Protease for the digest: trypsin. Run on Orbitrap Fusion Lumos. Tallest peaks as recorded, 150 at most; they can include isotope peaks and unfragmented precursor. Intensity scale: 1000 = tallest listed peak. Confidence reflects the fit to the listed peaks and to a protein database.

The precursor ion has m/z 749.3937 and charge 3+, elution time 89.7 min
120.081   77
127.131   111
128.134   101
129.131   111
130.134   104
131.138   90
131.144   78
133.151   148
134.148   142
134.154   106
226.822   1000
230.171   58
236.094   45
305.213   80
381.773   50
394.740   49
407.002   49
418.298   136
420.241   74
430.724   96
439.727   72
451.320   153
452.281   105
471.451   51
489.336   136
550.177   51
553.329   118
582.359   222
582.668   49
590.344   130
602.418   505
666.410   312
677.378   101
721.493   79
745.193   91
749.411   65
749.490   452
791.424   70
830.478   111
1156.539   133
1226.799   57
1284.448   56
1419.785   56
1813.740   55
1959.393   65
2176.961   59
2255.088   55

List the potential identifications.
1. [+304.2071]-N[+0.9840]GLSNSYDFLTFMK[+304.2071]: 0.99

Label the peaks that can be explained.
120.081 → imm F
127.131 → reporter
128.134 → reporter
129.131 → reporter
130.134 → reporter
131.138 → reporter
131.144 → reporter
133.151 → reporter
134.148 → reporter
134.154 → reporter
305.213 → tag ion
420.241 → b1
451.320 → y1
582.359 → y2
590.344 → b3
677.378 → b4
791.424 → b5
830.478 → y4
1156.539 → b8

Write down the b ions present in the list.
b1, b3, b4, b5 and b8.

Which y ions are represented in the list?
y1, y2 and y4.